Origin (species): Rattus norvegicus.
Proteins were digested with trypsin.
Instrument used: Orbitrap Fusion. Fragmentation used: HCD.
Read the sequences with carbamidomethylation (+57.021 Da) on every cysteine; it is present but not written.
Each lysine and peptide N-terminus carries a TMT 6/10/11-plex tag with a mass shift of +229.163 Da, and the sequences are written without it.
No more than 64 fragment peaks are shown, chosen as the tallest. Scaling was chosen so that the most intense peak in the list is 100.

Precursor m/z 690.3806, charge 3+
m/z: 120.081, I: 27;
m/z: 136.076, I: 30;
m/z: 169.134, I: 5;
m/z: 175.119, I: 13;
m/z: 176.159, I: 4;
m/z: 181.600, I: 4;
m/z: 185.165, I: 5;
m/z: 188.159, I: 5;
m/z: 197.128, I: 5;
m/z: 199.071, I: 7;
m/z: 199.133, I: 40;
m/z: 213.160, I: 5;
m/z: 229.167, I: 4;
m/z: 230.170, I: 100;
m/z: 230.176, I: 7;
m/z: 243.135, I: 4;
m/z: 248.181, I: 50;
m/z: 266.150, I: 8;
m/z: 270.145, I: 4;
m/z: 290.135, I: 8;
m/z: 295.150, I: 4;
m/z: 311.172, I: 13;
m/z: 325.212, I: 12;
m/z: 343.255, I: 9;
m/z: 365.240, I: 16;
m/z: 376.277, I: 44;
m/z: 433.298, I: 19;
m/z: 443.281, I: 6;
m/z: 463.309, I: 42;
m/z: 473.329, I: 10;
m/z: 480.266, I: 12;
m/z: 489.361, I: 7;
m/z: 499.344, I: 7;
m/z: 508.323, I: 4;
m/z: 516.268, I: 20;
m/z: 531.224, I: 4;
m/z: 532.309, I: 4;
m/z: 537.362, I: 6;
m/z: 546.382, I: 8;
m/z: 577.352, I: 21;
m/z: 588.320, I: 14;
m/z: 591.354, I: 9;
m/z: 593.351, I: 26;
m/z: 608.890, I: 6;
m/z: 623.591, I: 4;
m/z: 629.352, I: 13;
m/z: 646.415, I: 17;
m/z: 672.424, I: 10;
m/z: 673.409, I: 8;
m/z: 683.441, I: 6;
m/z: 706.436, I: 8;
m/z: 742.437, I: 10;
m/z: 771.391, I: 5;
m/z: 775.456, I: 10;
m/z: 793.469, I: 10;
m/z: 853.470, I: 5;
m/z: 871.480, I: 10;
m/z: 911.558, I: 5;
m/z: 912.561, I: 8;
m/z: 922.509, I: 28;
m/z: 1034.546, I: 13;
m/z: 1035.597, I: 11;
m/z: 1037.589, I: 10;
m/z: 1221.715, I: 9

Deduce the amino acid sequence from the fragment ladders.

Taking the precursor at m/z 690.3806 with its charge of 3+, we get a neutral mass of 2068.120 Da.

The y ladder begins at 19.018 (water plus a proton) and is read from the C-terminus:
y1 175.119: +156.101 = R
y? 516.268: +341.149 = residues not identified by this step
y? 629.352: +113.084 = L/I
y? 742.437: +113.085 = L/I
y? 871.480: +129.043 = E
y? 1034.546: +163.066 = Y
End of the y ladder to MH+: 1034.58 = residues not identified by this step

b-ion ladder, read starting at the N-terminus, from a single proton (1.007):
b2 480.266: +479.259 = possibly S + Y, after taking off the terminal +229.16 (order not shown)
b3 593.351: +113.085 = L/I
b4 706.436: +113.085 = L/I
b5 793.469: +87.033 = S
b6 922.509: +129.040 = E
b7 1035.597: +113.088 = L/I

Sequence with mass gaps: <479.259>LLSELYELL<341.149>R. L = Leu or Ile.

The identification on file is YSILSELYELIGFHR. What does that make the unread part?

[TMT6plex]-YS weighs 479.258, for the gap of 479.259.
GFH weighs 341.149, for the gap of 341.149.
The whole peptide comes to 2068.120 Da, against 2068.120 measured.

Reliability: 0.99
Peak labels:
120.081	immonium F
136.076	immonium Y
175.119	y1
230.170	tag ion
295.150	y2-NH3
365.240	a1
480.266	b2
516.268	y4
593.351	b3
629.352	y5
706.436	b4
742.437	y6
775.456	b5-H2O
793.469	b5
853.470	y7-H2O
871.480	y7
922.509	b6
1034.546	y8
1035.597	b7